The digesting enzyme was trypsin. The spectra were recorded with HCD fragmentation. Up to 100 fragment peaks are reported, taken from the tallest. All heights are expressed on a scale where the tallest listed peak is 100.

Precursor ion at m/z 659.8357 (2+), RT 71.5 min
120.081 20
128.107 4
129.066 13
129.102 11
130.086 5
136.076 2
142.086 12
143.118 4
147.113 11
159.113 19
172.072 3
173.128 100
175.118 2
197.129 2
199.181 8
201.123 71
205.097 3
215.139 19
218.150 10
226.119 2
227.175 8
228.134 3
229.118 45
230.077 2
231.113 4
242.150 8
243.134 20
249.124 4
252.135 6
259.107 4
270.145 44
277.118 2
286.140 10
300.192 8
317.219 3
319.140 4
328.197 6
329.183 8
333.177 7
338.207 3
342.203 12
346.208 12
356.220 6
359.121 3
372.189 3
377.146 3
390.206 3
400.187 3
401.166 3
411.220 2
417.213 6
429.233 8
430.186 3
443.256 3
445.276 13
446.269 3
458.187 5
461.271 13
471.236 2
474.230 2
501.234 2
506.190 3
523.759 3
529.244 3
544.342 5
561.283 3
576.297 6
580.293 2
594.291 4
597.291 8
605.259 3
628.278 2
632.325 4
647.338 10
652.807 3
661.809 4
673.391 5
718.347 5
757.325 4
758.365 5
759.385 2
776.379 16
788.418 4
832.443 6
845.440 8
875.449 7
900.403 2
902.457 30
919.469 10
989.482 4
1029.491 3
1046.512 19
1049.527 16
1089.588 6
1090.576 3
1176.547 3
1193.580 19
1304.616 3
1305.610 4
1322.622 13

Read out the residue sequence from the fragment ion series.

The neutral mass calculated from the precursor m/z 659.8357 and charge 2+ is 1317.657 Da.

Reading the y ions from the C-terminus, with water plus a proton (19.018) as the start:
y1 147.113: +128.095 = K
y2 218.150: +71.037 = A
y3 346.208: +128.058 = Q
y4 445.276: +99.068 = V
y5 544.342: +99.066 = V
y6 673.391: +129.049 = E
y7 788.418: +115.027 = D
y8 845.440: +57.022 = G
y9 902.457: +57.017 = G
y10 1049.527: +147.070 = F
MH+ exceeds the last y ion by 269.14, corresponding to a stretch that the mass alone does not identify

Reading the b ions from the N-terminus, with a proton (1.007) as the start:
b1 142.086: +141.079 = L/I with the terminal +27.99
b2 270.145: +128.059 = Q
b3 417.213: +147.068 = F
b4 474.230: +57.017 = G

The peptide that matches is (+27.99)-IQFGGDEVVQAK, with a calculated mass of 1317.656 Da. Caveat: nothing in these steps tells L from I.

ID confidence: probable, 85%
Peak annotations: F immonium (120.081), y(1)-H2O (129.102), y(1)-NH3 (130.086), b(1) (142.086), y(1) (147.113), y(2)-NH3 (201.123), y(2) (218.150), int(GGD) (230.077), a(2) (242.150), b(2)-H2O (252.135), b(2) (270.145), y(3)-H2O (328.197), y(3)-NH3 (329.183), y(3) (346.208), int(GGDE) (359.121), int(FGGD) (377.146), b(3)-NH3 (400.187), int(GDEV) (401.166), b(3) (417.213), y(4) (445.276), b(4) (474.230), y(5) (544.342), y(11)-H2O 2+ (580.293), b(6)-H2O (628.278), y(6) (673.391), y(7) (788.418), y(8) (845.440), y(9) (902.457), y(10) (1049.527)